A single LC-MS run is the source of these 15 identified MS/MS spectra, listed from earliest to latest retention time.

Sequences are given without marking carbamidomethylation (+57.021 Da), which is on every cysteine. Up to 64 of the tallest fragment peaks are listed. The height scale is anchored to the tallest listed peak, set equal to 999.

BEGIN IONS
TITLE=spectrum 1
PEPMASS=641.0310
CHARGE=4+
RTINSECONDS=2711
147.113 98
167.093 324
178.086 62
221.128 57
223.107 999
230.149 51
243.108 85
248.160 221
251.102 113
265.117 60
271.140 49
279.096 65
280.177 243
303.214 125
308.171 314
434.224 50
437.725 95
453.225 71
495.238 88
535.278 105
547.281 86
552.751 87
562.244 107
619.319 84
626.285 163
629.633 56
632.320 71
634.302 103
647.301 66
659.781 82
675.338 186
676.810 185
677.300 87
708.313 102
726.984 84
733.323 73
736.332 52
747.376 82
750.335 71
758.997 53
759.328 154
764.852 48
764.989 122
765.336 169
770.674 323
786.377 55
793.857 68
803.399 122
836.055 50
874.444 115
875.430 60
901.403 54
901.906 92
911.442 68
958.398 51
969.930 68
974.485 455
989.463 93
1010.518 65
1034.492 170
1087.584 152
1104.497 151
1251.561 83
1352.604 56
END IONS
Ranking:
  SYNQEHSQSFTFDDAQQEDRK picked at isotope +1 (confidence 0.90)
Chemical formula: C107H154N32O42; Bonds covered: 15 of 20; Source protein: Chaperone Ric-8A (RIC8A, Q9NPQ8)
Identified fragments:
ion	m/z
y1+	147.113
y2+	303.214
y4+	547.281
y5+	675.338
y6+	803.399
y7+	874.444
y7++	437.725
y8+	989.463
y8++	495.238
y9+	1104.497
y9++	552.751
y10+	1251.561
y10++	626.285
y11+	1352.604
y11++	676.810
y12++	750.335
y13++	793.857
y15++	901.403
y16++	969.930
y19+++	770.674
b2+	251.102
y6-NH3+	786.377
a2+	223.107
internal NQ	243.108
y15++ isotope	901.906

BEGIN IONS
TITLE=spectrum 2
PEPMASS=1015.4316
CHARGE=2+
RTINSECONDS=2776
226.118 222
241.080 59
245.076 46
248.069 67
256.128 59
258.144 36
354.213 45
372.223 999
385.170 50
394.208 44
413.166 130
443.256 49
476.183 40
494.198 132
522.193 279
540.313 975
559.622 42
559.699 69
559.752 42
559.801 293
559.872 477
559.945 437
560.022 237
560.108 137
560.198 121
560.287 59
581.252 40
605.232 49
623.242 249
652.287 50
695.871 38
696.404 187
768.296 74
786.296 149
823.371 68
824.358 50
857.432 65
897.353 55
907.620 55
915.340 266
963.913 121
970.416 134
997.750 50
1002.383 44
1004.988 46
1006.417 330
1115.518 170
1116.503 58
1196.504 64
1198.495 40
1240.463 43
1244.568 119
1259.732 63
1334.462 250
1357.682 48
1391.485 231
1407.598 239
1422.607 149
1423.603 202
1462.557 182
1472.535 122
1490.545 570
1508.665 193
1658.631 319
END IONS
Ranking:
  (-17.03)-QGSEHTYESCGDGVPAPQK (confidence 0.99)
Chemical formula: C84H124N24O33S; Bonds covered: 11 of 18; Source protein: Ubiquitin carboxyl-terminal hydrolase 36 (USP36, Q9P275)
Identified fragments:
ion	m/z
y3+	372.223
y4+	443.256
y5+	540.313
y7+	696.404
y11+	1115.518
y12+	1244.568
y13+	1407.598
y14+	1508.665
y15++	823.371
b5+	522.193
b6+	623.242
b7+	786.296
b8+	915.340
b9+	1002.383
b12+	1334.462
b13+	1391.485
b14+	1490.545
b16+	1658.631
y2-NH3+	258.144
y3-H2O+	354.213
b6-H2O+	605.232
b7-H2O+	768.296
b8-H2O+	897.353
b14-H2O+	1472.535
a5+	494.198
a14+	1462.557
precursor-H2O++	1006.417
internal PQ	226.118
internal SC	248.069
internal PAPQ	394.208

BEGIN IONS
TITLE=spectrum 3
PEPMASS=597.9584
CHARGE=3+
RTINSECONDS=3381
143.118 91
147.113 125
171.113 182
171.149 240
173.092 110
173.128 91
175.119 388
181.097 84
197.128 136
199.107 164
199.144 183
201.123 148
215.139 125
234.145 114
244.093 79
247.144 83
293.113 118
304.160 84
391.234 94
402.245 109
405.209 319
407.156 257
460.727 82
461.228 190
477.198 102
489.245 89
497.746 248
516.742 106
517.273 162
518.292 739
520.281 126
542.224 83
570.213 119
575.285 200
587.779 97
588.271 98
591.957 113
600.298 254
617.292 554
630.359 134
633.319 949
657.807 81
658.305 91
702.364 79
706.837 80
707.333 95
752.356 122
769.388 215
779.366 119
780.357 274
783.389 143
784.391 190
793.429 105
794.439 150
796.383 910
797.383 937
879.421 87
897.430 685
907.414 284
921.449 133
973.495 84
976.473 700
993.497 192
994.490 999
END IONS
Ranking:
  KVYENYPTYDLTER picked at isotope +1 (confidence 0.90)
Chemical formula: C81H119N19O27; Bonds covered: 10 of 13; Source protein: Protein DEK (DEK, P35659)
Identified fragments:
ion	m/z
y1+	175.119
y2+	304.160
y3+	405.209
y4+	518.292
y5+	633.319
y6+	796.383
y7+	897.430
y8+	994.490
y8++	497.746
b3+	391.234
b4+	520.281
b6+	797.383
y7-H2O+	879.421
y8-H2O+	976.473
b5-NH3+	617.292
b6-H2O+	779.366
b6-NH3+	780.357
b8-H2O++	489.245
a6+	769.388
internal PT-CO	171.113
internal PT-H2O	181.097
internal LT-H2O	197.128
internal PT	199.107
internal LT	215.139
internal EN	244.093
internal YE	293.113
internal YEN	407.156
internal PTYD	477.198

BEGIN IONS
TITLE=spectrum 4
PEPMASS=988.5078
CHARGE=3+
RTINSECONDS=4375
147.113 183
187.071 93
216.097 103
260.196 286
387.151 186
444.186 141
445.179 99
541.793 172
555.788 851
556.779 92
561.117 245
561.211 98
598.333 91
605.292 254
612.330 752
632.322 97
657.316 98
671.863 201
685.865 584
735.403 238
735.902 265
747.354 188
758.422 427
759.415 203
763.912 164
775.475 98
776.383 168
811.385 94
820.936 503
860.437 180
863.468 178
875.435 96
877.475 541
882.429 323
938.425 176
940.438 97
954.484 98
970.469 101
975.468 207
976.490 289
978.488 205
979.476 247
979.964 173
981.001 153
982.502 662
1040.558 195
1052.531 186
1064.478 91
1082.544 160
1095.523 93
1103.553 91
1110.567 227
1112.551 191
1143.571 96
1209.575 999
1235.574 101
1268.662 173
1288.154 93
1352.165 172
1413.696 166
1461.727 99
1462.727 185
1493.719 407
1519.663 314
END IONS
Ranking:
  IIRYPDSHQLFVGNLPHDIDENELK picked at isotope +1 (confidence 0.90)
Chemical formula: C133H204N36O41; Bonds covered: 15 of 24; Source protein: Ras GTPase-activating protein-binding protein 2 (G3BP2, Q9UN86)
Identified fragments:
ion	m/z
y1+	147.113
y2+	260.196
y5+	632.322
y6+	747.354
y7+	860.437
y8+	975.468
y10+	1209.575
y10++	605.292
y13+	1493.719
b6+	758.422
b8+	982.502
b9+	1110.567
b9++	555.788
b10++	612.330
b11++	685.865
b12++	735.403
b13++	763.912
b14++	820.936
b15++	877.475
b23++	1352.165
b12++ isotope	735.902

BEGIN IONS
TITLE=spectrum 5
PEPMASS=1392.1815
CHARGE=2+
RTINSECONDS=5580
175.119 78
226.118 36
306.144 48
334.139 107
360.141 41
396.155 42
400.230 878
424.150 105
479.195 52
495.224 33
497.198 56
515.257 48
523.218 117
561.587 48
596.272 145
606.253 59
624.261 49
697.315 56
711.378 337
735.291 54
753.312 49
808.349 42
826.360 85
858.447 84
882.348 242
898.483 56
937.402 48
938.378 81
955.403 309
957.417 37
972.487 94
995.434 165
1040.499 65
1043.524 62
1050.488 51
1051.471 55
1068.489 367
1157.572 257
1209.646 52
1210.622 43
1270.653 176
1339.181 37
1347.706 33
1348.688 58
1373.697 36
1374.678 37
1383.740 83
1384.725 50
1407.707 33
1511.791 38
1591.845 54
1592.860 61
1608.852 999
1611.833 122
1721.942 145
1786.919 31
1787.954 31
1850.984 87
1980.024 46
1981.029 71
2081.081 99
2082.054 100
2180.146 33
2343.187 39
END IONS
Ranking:
  (+43.01)-M(+15.99)YSYVTEELPQLINANFPVDPQR (confidence 0.90)
Chemical formula: C124H187N31O40S; Bonds covered: 18 of 22; Source protein: S-formylglutathione hydrolase (ESD, P10768)
Identified fragments:
ion	m/z
y1+	175.119
y3+	400.230
y4+	515.257
y6+	711.378
y7+	858.447
y8+	972.487
y9+	1043.524
y10+	1157.572
y11+	1270.653
y12+	1383.740
y13+	1511.791
y14+	1608.852
y15+	1721.942
y16+	1850.984
y17+	1980.024
y18+	2081.081
y19+	2180.146
y20+	2343.187
internal PQ	226.118
internal TEE	360.141
y17+ isotope	1981.029

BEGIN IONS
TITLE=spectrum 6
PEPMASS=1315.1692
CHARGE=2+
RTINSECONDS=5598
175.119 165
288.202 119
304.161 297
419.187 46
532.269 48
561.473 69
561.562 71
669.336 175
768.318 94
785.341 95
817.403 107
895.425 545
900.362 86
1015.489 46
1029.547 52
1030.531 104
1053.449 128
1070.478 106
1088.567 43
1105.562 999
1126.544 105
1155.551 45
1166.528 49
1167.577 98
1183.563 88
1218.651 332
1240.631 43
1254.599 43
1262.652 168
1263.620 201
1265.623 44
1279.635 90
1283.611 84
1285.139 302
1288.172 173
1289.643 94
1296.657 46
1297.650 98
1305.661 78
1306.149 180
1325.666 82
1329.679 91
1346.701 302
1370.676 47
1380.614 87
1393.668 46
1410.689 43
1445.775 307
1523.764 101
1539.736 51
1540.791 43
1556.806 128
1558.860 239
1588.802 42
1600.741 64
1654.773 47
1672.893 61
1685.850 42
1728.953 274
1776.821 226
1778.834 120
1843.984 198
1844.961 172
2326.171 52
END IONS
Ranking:
  LNNDDNVDGLLVQLPLPEHIDER picked at isotope +1 (confidence 0.90)
Chemical formula: C113H182N32O40; Bonds covered: 13 of 22; Source protein: Bifunctional methylenetetrahydrofolate dehydrogenase/cyclohydrolase, mitochondrial (MTHFD2, P13995)
Identified fragments:
ion	m/z
y1+	175.119
y2+	304.161
y3+	419.187
y4+	532.269
y5+	669.336
y7+	895.425
y9+	1105.562
y10+	1218.651
y11+	1346.701
y12+	1445.775
y13+	1558.860
y15+	1728.953
y16+	1843.984
b7+	785.341
b8+	900.362
b10+	1070.478
b11+	1183.563
b13+	1410.689
b14+	1523.764
y11-NH3+	1329.679
b7-NH3+	768.318
b10-NH3+	1053.449
b11-NH3+	1166.528
b13-NH3+	1393.668
precursor-H2O++	1305.661
precursor-NH3++	1306.149

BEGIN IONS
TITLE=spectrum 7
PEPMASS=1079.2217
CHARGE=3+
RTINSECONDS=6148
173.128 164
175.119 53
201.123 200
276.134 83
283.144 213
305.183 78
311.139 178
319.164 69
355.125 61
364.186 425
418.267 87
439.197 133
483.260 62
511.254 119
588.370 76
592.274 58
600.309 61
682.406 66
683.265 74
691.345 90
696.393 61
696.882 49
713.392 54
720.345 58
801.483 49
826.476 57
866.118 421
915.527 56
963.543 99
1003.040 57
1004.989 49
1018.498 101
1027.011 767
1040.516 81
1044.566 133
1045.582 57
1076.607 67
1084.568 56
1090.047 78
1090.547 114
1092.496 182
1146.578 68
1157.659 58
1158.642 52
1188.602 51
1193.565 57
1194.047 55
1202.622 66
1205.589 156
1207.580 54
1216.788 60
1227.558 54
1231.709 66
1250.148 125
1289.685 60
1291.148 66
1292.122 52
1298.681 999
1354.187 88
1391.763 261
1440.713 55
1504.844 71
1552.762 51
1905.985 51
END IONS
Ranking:
  SIYFQPPSFYVSAQDLPHIENGGVAVLTGK picked at isotope +1 (confidence 0.90)
Chemical formula: C150H224N36O44; Bonds covered: 17 of 29; Source protein: Apoptosis-inducing factor 1, mitochondrial (AIFM1, O95831)
Identified fragments:
ion	m/z
y3+	305.183
y4+	418.267
y6+	588.370
y9+	801.483
y10+	915.527
y11+	1044.566
y12+	1157.659
y14+	1391.763
y14++	696.393
y15+	1504.844
y19+	1905.985
y20++	1003.040
y21++	1084.568
y24++	1250.148
y25++	1298.681
b2+	201.123
b3+	364.186
b4+	511.254
y25-H2O++	1289.685
y26-NH3++	1354.187
a2+	173.128
a4+	483.260
internal FQ	276.134
internal YF-CO	283.144
internal YF	311.139
internal YFQ	439.197
internal PPSFY	592.274
internal PPSFYV	691.345

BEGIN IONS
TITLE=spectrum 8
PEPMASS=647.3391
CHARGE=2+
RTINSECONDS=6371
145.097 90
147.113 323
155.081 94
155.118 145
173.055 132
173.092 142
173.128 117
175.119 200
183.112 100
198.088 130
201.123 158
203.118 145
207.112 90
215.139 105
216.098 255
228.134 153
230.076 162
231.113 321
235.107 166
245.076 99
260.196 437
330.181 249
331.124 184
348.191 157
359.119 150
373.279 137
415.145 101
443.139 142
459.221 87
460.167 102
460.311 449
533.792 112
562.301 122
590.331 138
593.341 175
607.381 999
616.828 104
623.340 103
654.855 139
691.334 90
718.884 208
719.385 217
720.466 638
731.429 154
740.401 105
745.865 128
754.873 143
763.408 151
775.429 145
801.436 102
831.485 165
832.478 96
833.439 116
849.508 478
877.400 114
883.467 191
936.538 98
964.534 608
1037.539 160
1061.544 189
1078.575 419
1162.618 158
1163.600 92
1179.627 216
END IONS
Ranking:
  (+43.01)-ATNDEIFSILK (confidence 0.99)
Chemical formula: C57H92N14O20; Bonds covered: 10 of 10; Source protein: Nuclear cap-binding protein subunit 1 (NCBP1, Q09161)
Identified fragments:
ion	m/z
y1+	147.113
y2+	260.196
y3+	373.279
y4+	460.311
y5+	607.381
y6+	720.466
y7+	849.508
y8+	964.534
y9+	1078.575
y10+	1179.627
b2+	216.098
y7-NH3+	832.478
y9-NH3+	1061.544
b2-H2O+	198.088
internal SI-CO	173.128
internal SI-H2O	183.112
internal SI	201.123
internal FS-CO	207.112
internal ND	230.076
internal FS	235.107
internal DE	245.076
internal IFS-H2O	330.181
internal TND	331.124
internal IFS	348.191
internal NDE	359.119
internal TNDE	460.167

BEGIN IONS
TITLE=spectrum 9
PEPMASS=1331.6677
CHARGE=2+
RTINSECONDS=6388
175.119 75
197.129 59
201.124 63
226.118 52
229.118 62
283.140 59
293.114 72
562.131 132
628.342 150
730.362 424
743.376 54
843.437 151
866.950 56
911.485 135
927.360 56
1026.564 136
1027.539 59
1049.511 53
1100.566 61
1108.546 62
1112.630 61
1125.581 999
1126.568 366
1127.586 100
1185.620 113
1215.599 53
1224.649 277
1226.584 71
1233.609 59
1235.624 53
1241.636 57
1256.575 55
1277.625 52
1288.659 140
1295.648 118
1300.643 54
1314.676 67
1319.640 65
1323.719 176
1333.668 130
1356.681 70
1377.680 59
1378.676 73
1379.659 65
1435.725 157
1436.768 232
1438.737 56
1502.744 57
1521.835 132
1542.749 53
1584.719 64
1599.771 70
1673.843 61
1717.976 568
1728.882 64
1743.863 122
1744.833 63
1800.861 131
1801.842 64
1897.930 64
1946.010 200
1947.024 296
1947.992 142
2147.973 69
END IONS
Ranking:
  YELCDTYPALLVVPANIPDEELK (confidence 0.90)
Chemical formula: C121H188N26O39S; Bonds covered: 6 of 22; Source protein: Phosphatidylinositol-3,5-bisphosphate 3-phosphatase MTMR2 (MTMR2, Q13614)
Identified fragments:
ion	m/z
y6+	730.362
y10+	1125.581
y11+	1224.649
y12+	1323.719
y16+	1717.976
y21++	1185.620
b2+	293.114
y10-NH3+	1108.546
y22-NH3++	1241.636
b7-H2O+	927.360
internal PAN	283.140

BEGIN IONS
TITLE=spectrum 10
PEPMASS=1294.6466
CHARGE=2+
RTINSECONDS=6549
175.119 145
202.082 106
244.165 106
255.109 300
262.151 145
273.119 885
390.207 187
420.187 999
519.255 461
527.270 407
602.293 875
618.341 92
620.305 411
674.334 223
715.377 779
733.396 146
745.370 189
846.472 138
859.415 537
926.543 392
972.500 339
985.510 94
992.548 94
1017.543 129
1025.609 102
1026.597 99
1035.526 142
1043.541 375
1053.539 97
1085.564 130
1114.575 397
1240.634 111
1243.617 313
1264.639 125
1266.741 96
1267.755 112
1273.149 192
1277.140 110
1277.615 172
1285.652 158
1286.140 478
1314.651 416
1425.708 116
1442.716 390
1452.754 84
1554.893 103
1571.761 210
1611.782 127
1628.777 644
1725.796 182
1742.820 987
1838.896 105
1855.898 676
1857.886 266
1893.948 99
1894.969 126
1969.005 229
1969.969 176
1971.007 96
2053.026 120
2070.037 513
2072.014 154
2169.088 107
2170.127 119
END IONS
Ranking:
  (+43.01)-GTAFVTLLNGEQAEAAINAFHQSR (confidence 0.99)
Chemical formula: C112H174N34O37; Bonds covered: 22 of 23; Source protein: Ribonucleoprotein PTB-binding 1 (RAVER1, Q8IY67)
Identified fragments:
ion	m/z
y1+	175.119
y2+	262.151
y3+	390.207
y4+	527.270
y5+	674.334
y6+	745.370
y7+	859.415
y8+	972.500
y9+	1043.541
y10+	1114.575
y11+	1243.617
y12+	1314.651
y13+	1442.716
y14+	1571.761
y15+	1628.777
y16+	1742.820
y17+	1855.898
y18+	1969.005
y19+	2070.037
y19++	1035.526
y20+	2169.088
b2+	202.082
b3+	273.119
b4+	420.187
b5+	519.255
b6+	620.305
b7+	733.396
b8+	846.472
b10+	1017.543
y13-NH3+	1425.708
y16-NH3+	1725.796
y17-NH3+	1838.896
y19-NH3+	2053.026
b3-H2O+	255.109
b6-H2O+	602.293
b7-H2O+	715.377
precursor-H2O++	1285.652
precursor-NH3++	1286.140

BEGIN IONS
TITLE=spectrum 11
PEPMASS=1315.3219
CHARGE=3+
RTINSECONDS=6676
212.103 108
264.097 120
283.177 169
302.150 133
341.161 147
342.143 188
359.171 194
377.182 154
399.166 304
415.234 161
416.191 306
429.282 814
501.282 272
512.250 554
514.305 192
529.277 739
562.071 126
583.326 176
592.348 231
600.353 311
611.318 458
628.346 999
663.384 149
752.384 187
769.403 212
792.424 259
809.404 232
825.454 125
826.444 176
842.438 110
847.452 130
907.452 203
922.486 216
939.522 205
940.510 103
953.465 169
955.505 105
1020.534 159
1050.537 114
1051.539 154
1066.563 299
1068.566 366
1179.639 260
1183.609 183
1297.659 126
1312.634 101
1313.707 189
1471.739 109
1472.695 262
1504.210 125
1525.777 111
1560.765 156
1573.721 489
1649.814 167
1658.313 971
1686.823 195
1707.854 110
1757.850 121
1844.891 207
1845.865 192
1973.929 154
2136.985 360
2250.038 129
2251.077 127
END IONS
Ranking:
  NPFGLVPVLENSQGQLIYESAITCEYLDEAYPGKK picked at isotope +1 (confidence 0.90)
Chemical formula: C178H272N42O57S; Bonds covered: 21 of 34; Source protein: Glutathione S-transferase omega-1 (GSTO1, P78417)
Identified fragments:
ion	m/z
y4+	429.282
y5+	592.348
y6+	663.384
y7+	792.424
y8+	907.452
y9+	1020.534
y10+	1183.609
y11+	1312.634
y12+	1472.695
y13+	1573.721
y14+	1686.823
y15+	1757.850
y16+	1844.891
y17+	1973.929
y18+	2136.985
y19+	2250.038
y29++	1658.313
y30++	1707.854
b2+	212.103
b3+	359.171
b4+	416.191
b5+	529.277
b6+	628.346
y29-NH3++	1649.814
b3-H2O+	341.161
b3-NH3+	342.143
b4-NH3+	399.166
b5-NH3+	512.250
b6-NH3+	611.318
a5+	501.282
a6+	600.353
internal PGK	283.177
internal PFG	302.150
internal PFGL	415.234
internal PFGLV	514.305

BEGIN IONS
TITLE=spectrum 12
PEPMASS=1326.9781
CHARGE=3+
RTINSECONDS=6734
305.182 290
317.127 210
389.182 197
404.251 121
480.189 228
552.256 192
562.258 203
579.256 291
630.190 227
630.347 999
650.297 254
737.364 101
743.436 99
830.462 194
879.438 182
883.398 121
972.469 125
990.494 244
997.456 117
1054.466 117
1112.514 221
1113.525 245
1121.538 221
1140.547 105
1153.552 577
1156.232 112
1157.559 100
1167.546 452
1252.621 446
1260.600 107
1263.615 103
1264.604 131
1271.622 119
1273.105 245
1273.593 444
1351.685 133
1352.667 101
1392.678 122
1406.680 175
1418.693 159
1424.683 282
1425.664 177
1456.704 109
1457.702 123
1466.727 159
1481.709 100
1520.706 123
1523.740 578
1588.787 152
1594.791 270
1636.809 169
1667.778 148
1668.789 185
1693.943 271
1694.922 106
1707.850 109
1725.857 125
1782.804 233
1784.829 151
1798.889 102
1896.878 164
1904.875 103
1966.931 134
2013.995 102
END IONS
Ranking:
  HEWVTTENGIGTVGISNFAQEALGDVVYCSLPEVGTK picked at isotope +1 (confidence 0.85)
Chemical formula: C175H269N45O59S; Bonds covered: 22 of 36; Source protein: Glycine cleavage system H protein, mitochondrial (GCSH, P23434)
Identified fragments:
ion	m/z
y3+	305.182
y4+	404.251
y6+	630.347
y7+	743.436
y8+	830.462
y9+	990.494
y10+	1153.552
y11+	1252.621
y12+	1351.685
y13+	1466.727
y14+	1523.740
y15+	1636.809
y16+	1707.850
b4+	552.256
b7+	883.398
b8+	997.456
b9+	1054.466
b10+	1167.546
b13+	1424.683
b14+	1481.709
b15+	1594.791
b19+	2013.995
y9-H2O+	972.469
y21-NH3++	1140.547
b13-H2O+	1406.680

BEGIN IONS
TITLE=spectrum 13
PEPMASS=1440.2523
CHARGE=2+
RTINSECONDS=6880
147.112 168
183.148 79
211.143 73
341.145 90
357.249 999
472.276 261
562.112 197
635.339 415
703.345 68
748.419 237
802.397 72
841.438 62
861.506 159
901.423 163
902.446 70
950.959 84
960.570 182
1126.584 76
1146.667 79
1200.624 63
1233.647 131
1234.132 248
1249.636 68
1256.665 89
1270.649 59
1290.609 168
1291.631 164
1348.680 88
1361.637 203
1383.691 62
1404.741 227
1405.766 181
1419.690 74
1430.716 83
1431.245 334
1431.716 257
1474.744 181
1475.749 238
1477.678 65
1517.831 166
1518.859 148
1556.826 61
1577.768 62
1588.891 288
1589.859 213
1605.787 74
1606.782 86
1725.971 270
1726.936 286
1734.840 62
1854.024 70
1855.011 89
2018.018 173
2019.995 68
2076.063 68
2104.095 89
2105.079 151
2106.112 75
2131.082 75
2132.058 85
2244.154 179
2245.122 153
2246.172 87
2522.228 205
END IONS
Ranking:
  ALLDSQFSYQHAIEESVVLIYDPIK picked at isotope +1 (confidence 0.90)
Chemical formula: C133H204N30O41; Bonds covered: 16 of 24; Source protein: Eukaryotic translation initiation factor 3 subunit H (EIF3H, O15372)
Identified fragments:
ion	m/z
y1+	147.112
y3+	357.249
y4+	472.276
y5+	635.339
y6+	748.419
y7+	861.506
y8+	960.570
y10+	1146.667
y12+	1404.741
y13+	1517.831
y14+	1588.891
y15+	1725.971
y16+	1854.024
y18+	2104.095
y21++	1233.647
b11+	1290.609
b12+	1361.637
b13+	1474.744
b14++	802.397
b18+	2018.018
b19+	2131.082
b20+	2244.154
b22+	2522.228
b16-H2O++	901.423
b17-H2O++	950.959
precursor-H2O++	1430.716
precursor-NH3++	1431.245
internal PI-CO	183.148
internal PI	211.143
b13+ isotope	1475.749

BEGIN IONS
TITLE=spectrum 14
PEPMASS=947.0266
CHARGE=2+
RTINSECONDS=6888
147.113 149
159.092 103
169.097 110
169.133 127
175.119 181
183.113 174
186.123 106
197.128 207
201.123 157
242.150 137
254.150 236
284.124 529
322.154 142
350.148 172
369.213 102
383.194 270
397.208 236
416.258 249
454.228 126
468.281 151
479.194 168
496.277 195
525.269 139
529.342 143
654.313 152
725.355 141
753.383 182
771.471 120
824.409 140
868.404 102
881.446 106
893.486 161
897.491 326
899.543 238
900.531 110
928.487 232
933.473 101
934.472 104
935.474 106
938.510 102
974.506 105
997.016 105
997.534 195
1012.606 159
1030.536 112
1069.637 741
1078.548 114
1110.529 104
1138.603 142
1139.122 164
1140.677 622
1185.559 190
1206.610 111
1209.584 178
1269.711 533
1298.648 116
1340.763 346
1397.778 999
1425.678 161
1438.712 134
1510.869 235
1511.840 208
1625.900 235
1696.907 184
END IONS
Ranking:
  VPADLGAEAGLQQ(+0.98)LLGALR (confidence 0.95)
Chemical formula: C83H141N23O27; Bonds covered: 15 of 18; Source protein: Sepiapterin reductase (SPR, P35270)
Identified fragments:
ion	m/z
y1+	175.119
y4+	416.258
y5+	529.342
y7+	771.471
y8+	899.543
y9+	1012.606
y10+	1069.637
y11+	1140.677
y12+	1269.711
y13+	1340.763
y14+	1397.778
y15+	1510.869
y16+	1625.900
y17+	1696.907
y18++	897.491
b2+	197.128
b4+	383.194
b5+	496.277
b8+	753.383
b9+	824.409
b10+	881.446
a2+	169.133
a5+	468.281
precursor-NH3++	938.510
internal PA	169.097
internal LQ	242.150
internal PAD	284.124
internal PADL	397.208
internal PADLG	454.228
internal PADLGA	525.269

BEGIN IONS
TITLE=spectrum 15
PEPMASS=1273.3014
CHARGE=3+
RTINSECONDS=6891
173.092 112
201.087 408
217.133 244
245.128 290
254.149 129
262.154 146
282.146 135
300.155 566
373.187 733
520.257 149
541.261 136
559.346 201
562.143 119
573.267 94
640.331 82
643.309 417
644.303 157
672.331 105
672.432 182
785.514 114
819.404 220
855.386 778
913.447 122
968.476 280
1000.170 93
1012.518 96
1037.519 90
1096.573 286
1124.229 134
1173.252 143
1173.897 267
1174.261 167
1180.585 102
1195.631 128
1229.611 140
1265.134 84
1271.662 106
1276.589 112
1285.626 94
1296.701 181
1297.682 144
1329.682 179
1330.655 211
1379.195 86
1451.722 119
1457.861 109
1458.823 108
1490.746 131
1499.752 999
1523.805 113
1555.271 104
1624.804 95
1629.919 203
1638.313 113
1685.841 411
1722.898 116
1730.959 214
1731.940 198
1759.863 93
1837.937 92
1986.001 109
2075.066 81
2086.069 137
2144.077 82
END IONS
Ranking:
  EAVFPFQPGSVAEVCITFDQANLTVKLPDGYEFK picked at isotope +1 (confidence 0.90)
Chemical formula: C176H262N40O53S; Bonds covered: 17 of 33; Source protein: Galectin-1 (LGALS1, P09382)
Identified fragments:
ion	m/z
y5+	643.309
y7+	855.386
y8+	968.476
y9+	1096.573
y10+	1195.631
y11+	1296.701
y13+	1523.805
y15+	1722.898
y16+	1837.937
y18+	2086.069
y21++	1229.611
y23++	1329.682
y24++	1379.195
y27++	1499.752
y30++	1685.841
y31+++	1173.252
b2+	201.087
b3+	300.155
b7+	819.404
y11-NH3++	640.331
y22-NH3++	1285.626
y27-H2O++	1490.746
y28-NH3++	1555.271
b3-H2O+	282.146
a2+	173.092
internal FP-CO	217.133
internal FP	245.128
internal PFQ	373.187
internal FPFQ	520.257
internal PGSVAE	541.261

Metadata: The sample was taken from Homo sapiens. Sample conditions: strain: NB4; material: cells; medium: RPMI-1640; method: label-free nanoLC-MS/MS, Q Exactive, Top10 HCD. The protein sample was treated with trypsin for digestion. Ions fragmented via HCD.